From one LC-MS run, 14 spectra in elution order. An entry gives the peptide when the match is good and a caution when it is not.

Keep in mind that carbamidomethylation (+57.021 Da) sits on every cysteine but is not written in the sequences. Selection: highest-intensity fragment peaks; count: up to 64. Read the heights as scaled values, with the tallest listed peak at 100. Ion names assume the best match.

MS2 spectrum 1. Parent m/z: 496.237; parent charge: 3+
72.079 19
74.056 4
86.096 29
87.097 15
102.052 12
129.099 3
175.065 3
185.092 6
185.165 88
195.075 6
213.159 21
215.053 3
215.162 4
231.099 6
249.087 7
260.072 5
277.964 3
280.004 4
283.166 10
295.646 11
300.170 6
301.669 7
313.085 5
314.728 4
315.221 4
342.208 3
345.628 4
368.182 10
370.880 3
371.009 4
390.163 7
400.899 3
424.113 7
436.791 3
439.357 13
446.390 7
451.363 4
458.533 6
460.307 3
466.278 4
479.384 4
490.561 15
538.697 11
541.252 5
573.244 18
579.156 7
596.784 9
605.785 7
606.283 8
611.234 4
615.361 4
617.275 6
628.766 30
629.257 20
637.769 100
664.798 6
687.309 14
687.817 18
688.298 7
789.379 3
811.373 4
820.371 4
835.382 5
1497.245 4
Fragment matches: y10^2 637.77 | a2 185.17 | y10-H2O^2 628.77 | Imm-L/I 86.10 | b2 213.16 | y10-NH3^2 629.26 | Imm-V 72.08 | y9^2 573.24 | y11^2 13C 687.82 | parent-NH3^3 490.56 | y11^2 687.31 | internal ET 231.10 | y9-CH4SO^2 541.25 | y3 466.28 | b3 342.21
Match: LVETM[Oxidation]SNDDYRK, 80%; else something else, 20%

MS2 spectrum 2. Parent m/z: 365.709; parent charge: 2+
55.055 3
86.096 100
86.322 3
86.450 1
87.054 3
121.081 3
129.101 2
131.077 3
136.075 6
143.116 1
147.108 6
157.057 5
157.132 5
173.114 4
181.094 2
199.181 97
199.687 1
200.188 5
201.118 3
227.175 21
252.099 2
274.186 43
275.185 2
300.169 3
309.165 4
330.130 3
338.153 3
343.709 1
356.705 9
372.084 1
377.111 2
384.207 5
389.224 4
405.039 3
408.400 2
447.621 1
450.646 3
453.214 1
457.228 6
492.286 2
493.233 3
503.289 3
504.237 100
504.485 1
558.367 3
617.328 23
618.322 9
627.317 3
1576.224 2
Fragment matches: Imm-L/I 86.10 | y5 504.24 | a2 199.18 | y6 617.33 | b2 227.18 | parent-H2O^2 356.71 | y6^2 309.17 | y1-H2O 129.10
Match: LLDQGGK, 30%; else something else, 70%

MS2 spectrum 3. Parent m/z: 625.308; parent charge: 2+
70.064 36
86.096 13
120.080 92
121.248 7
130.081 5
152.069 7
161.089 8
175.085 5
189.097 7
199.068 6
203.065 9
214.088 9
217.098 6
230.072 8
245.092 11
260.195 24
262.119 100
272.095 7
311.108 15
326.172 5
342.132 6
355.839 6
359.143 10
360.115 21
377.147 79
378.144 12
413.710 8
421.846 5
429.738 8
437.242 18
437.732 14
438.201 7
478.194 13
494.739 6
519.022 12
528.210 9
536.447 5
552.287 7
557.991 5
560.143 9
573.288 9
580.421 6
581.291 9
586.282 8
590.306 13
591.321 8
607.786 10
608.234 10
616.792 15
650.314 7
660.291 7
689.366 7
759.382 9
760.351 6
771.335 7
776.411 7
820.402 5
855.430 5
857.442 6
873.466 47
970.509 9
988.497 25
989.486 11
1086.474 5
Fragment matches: b2 262.12 | Imm-F 120.08 | b3 377.15 | y8 873.47 | Imm-P 70.06 | y9 988.50 | y2 260.20 | b3-NH3 360.12 | y8^2 437.24 | parent-NH3^2 616.79 | Imm-L/I 86.10 | y5 590.31 | b2-NH3 245.09 | internal SD 203.07 | y7-NH3 759.38 | y5-NH3 573.29 | y7 776.41 | b6 660.29 | b7-NH3 771.34 | b10-NH3 1086.47
Match: FNDPSVQSDIK, 99%
Share of listed intensity explained: 62% | Order not shown by the fragments: F1-N2, S5-V6, Q7-D9, I10-K11

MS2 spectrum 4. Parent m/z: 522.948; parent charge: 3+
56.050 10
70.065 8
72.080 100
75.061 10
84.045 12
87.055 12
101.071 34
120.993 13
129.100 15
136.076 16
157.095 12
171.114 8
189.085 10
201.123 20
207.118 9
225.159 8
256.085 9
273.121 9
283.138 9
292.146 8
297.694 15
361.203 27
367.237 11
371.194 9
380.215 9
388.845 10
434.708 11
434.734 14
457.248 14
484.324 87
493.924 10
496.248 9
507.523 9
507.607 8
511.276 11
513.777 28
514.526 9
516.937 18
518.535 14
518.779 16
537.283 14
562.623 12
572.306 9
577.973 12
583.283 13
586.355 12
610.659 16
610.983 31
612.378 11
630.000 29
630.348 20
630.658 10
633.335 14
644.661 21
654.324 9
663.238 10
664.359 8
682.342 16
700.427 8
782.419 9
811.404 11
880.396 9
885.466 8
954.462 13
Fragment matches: Imm-V 72.08 | y4 484.32 | Imm-Q 101.07 | parent-H2O^3 516.94 | b7 682.34 | y8-NH3^2 434.73 | b6 583.28 | Imm-N 87.06 | Imm-E-H2O 84.05 | b8 811.40 | y5 612.38 | b3 283.14 | b5 496.25 | y8 885.47 | Imm-P 70.07
Match: APNNVSVEGSQPVIR, 99%
Share of listed intensity explained: 36% | Order not shown by the fragments: A1-N3, N4-V5, G9-S10, P12-R15

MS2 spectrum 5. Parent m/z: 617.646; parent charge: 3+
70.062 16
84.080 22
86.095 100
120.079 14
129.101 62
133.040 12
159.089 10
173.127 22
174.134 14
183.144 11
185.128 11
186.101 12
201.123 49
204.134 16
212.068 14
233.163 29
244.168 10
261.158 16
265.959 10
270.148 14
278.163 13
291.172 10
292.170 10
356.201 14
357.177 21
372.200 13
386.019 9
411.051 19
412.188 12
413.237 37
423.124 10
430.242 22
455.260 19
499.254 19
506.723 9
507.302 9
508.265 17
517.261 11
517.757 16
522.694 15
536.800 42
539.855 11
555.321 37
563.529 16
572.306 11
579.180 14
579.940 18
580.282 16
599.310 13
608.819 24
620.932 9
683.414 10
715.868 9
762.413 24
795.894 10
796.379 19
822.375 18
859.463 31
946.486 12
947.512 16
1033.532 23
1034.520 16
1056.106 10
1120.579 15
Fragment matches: Imm-L/I 86.10 | y9^2 536.80 | y5 555.32 | a2 233.16 | Imm-K-NH3 84.08 | y8^2 455.26 | Imm-P 70.06 | b2 261.16 | Imm-F 120.08 | y5^2 278.16 | y13^2 795.89 | y6 683.41 | y12^2 715.87
Match: LFCDKDYPEKPPSVR, 90%
Share of listed intensity explained: 28% | Order not shown by the fragments: L1-F2, D4-D6, P8-E9, P11-R15

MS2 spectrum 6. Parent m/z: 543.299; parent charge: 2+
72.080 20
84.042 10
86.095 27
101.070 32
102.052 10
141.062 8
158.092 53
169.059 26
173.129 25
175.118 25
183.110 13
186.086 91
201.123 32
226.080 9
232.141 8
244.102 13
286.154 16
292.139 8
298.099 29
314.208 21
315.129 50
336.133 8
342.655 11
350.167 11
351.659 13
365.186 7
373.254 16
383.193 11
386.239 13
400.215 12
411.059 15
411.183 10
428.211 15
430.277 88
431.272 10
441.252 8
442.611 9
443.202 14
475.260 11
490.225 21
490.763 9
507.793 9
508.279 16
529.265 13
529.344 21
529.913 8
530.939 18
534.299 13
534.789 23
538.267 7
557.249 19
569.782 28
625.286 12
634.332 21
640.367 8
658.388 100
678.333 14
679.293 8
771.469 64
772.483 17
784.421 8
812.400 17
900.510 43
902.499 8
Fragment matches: y6 658.39 | b2 186.09 | y4 430.28 | y7 771.47 | a2 158.09 | b3 315.13 | y8 900.51 | b3-NH3 298.10 | Imm-L/I 86.10 | b2-NH3 169.06 | y1 175.12 | parent-NH3^2 534.79 | y5 529.34 | Imm-V 72.08 | b5 557.25 | y3 373.25 | b4 428.21 | y7^2 386.24 | a4 400.22 | b4-NH3 411.18
Match: ANEIEVGVVR, 90%
Share of listed intensity explained: 56% | Order not shown by the fragments: A1-N2

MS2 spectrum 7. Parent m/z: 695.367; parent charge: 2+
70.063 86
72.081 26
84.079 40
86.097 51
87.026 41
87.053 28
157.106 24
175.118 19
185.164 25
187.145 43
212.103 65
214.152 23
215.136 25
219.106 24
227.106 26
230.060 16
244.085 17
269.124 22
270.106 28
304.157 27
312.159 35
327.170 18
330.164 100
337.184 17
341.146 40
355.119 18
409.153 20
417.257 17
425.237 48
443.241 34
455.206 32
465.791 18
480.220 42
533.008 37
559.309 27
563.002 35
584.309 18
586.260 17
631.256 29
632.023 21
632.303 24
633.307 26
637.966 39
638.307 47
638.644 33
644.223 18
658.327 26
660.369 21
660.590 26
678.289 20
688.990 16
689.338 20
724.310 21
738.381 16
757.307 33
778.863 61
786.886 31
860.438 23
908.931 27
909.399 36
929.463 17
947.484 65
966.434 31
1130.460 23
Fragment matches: b3 330.16 | y9 947.48 | Imm-L/I 86.10 | b4-H2O 425.24 | b3-H2O 312.16 | b4 443.24 | y5 559.31 | y1-H2O 157.11 | y8 860.44 | y6 660.37 | y1 175.12 | y9-H2O 929.46
Match: DLTISAETAAELR, 99%
Share of listed intensity explained: 23% | Order not shown by the fragments: D1-T3, A6-E7, A9-L12

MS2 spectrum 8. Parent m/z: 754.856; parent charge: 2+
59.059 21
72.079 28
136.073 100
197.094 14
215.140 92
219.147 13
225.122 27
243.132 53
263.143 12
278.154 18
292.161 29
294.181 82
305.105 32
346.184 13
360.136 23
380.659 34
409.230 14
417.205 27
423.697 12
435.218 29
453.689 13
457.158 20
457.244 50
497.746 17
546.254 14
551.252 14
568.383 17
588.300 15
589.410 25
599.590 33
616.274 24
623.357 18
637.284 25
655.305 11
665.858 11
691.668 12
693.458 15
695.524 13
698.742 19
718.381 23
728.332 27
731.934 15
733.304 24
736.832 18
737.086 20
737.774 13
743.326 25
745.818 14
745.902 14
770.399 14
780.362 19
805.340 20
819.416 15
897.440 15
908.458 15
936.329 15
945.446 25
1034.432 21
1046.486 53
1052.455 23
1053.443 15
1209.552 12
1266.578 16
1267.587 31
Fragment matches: Imm-Y 136.07 | a2 215.14 | y2 294.18 | y8 1046.49 | b2 243.13 | y3 457.24 | Imm-V 72.08 | b2-H2O 225.12 | y7 945.45 | b9 1052.46 | b9-H2O 1034.43 | y10 1266.58 | b5-H2O 546.25 | y9 1209.55
Match: ELGYTEEMVYKF, 99%
Share of listed intensity explained: 39% | Order not shown by the fragments: E1-L2, E6-V9, K11-F12

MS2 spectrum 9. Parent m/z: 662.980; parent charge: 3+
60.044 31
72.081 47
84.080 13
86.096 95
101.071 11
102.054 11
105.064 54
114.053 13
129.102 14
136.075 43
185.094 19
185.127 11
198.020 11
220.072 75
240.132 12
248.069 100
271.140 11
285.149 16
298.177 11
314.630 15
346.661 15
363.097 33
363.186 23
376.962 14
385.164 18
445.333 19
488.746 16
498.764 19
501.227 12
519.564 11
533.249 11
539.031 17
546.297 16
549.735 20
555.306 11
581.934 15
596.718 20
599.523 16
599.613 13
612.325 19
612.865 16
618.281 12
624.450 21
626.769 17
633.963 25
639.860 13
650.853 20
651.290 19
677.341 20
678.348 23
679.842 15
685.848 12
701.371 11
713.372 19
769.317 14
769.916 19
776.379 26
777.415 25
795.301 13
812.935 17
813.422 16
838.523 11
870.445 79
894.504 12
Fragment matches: none
Match: unidentified

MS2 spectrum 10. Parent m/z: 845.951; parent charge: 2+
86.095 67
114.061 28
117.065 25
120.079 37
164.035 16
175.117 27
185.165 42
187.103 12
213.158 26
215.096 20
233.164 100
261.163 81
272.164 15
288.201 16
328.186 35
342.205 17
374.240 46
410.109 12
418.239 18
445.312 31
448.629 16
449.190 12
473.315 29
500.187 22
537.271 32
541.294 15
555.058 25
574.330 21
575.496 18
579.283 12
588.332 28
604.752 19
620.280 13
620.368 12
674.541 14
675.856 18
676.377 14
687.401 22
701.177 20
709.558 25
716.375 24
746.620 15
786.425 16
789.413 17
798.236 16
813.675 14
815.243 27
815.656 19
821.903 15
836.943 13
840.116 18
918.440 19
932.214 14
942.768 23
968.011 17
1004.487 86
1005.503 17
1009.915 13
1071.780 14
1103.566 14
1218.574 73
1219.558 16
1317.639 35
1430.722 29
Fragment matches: a2 233.16 | y8 1004.49 | y10 1218.57 | Imm-L/I 86.10 | b3 374.24 | internal LV-CO 185.17 | Imm-F 120.08 | y11 1317.64 | internal LVD 328.19 | a4 445.31 | b4 473.32 | y12 1430.72 | b5 588.33 | y1 175.12 | internal LV 213.16 | b6 687.40 | y2 288.20 | y9 1103.57 | parent-H2O^2 836.94
Match: FILVDVSEEEIELR, 99%
Share of listed intensity explained: 47% | Order not shown by the fragments: F1-I2, S7-E12

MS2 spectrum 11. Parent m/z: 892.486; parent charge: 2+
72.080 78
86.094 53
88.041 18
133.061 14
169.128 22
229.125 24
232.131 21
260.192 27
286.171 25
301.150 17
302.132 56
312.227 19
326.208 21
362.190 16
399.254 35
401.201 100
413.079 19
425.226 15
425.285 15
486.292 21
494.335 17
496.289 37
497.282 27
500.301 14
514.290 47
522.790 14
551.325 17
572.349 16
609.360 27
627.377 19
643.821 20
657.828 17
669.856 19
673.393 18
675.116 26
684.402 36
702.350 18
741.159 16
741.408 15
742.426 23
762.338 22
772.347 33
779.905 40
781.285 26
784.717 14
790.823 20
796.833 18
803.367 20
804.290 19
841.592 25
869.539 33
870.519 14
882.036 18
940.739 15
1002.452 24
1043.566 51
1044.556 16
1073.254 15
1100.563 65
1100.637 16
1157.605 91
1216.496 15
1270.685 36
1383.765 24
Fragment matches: b4 401.20 | y11 1157.61 | Imm-V 72.08 | b3 302.13 | Imm-L/I 86.09 | y9 1043.57 | b5 514.29 | y12 1270.69 | b7 684.40 | b6-H2O 609.36 | y13 1383.77 | a5 486.29 | internal VVL 312.23 | b6 627.38 | y6 673.39 | a1 88.04 | y5 572.35 | b8 741.41
Match: DSVVLLGGPSWTVQLGR, 99%
Share of listed intensity explained: 42% | Order not shown by the fragments: D1-V3, P9-W11, V13-R17

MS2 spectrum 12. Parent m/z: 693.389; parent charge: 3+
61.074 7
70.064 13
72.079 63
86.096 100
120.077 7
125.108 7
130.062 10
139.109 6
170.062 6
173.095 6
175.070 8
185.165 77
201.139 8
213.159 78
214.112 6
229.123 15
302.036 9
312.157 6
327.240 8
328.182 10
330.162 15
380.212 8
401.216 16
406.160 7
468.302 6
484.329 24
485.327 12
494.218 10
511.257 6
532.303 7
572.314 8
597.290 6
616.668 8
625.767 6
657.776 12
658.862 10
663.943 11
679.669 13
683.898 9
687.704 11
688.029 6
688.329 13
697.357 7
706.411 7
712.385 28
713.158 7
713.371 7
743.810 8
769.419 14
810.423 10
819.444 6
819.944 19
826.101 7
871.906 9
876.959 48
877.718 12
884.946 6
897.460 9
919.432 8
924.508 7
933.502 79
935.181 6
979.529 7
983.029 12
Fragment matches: Imm-L/I 86.10 | y17^2 933.50 | b2 213.16 | a2 185.17 | Imm-V 72.08 | y16^2 876.96 | y13^2 712.39 | y4 484.33 | Imm-P 70.06 | y18^2 983.03 | parent-NH3^3 687.70 | y17-H2O^2 924.51 | y15^2 819.44 | y9-H2O^2 511.26
Match: LVLDTLASILHSESDPLVR, 90%
Share of listed intensity explained: 56% | Order not shown by the fragments: T5-L6, A7-D15, P16-R19

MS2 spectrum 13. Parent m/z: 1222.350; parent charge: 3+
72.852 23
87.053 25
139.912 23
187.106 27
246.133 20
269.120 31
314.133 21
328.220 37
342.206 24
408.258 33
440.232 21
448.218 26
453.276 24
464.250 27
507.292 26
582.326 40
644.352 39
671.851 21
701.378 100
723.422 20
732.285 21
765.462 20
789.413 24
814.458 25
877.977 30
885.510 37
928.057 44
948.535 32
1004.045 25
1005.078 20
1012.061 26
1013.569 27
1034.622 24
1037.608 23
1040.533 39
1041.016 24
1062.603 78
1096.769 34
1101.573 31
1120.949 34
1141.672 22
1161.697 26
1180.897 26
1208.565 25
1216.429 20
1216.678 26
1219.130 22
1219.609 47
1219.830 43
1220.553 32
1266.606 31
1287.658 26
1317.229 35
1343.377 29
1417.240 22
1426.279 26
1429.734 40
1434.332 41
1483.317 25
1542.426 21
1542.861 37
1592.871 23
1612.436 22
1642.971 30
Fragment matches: y7 701.38 | y14 1429.73 | b6 582.33 | y6 644.35 | y9 885.51 | b26-H2O^2 1317.23 | b19^2 948.54 | b3 269.12 | y11 1101.57 | b16 1642.97 | b5-NH3 464.25 | y12 1287.66 | b28^2 1426.28 | y20^2 1012.06 | b11 1161.70 | parent-NH3^3 1216.68 | y8 814.46 | b8-H2O 789.41 | y31^2 1592.87
Match: GPNLVTPQILKPDVIGPGVNILAAWSEAIGPTGLEK, 90%
Share of listed intensity explained: 33% | Order not shown by the fragments: G1-N3, L4-V5, P7-K11, P12-G16, P17-V19, N20-L22, S26-E27, P31-K36

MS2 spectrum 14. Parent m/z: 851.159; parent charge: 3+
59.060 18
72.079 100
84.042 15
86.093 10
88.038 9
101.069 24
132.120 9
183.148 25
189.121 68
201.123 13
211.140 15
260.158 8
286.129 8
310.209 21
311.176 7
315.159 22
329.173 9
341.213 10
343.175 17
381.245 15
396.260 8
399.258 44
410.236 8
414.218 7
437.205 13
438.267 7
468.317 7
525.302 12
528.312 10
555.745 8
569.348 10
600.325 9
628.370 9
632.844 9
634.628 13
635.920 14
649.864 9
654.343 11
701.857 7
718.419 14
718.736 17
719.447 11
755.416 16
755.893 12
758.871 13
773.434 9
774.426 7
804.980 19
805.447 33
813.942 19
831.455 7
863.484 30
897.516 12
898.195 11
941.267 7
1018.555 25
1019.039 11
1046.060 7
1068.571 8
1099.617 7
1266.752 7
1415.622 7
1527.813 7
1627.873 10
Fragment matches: Imm-V 72.08 | y2 189.12 | y4 399.26 | Imm-Q 101.07 | internal VPI 310.21 | b3 343.18 | b7-H2O 755.42 | y4-H2O 381.25 | b5 569.35 | b7 773.43 | b15 1527.81
Match: WGVLLGFGPGLTVETVVLQSVPIVA, 90%
Share of listed intensity explained: 34% | Order not shown by the fragments: W1-V3, G6-F7, G8-T15, V16-V21, P22-I23, V24-A25

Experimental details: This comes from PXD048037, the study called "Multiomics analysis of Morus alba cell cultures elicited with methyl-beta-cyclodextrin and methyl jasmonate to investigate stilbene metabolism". Sample species: Morus alba. Sample details: material: suspension culture cells; extract: total protein, phenol extraction, tryptic digest; treatment: control (unelicited); time: 24 h. Proteolysis was carried out with trypsin. The instrument was 6550 iFunnel Q-TOF LC/MS, and the fragmentation method was CID.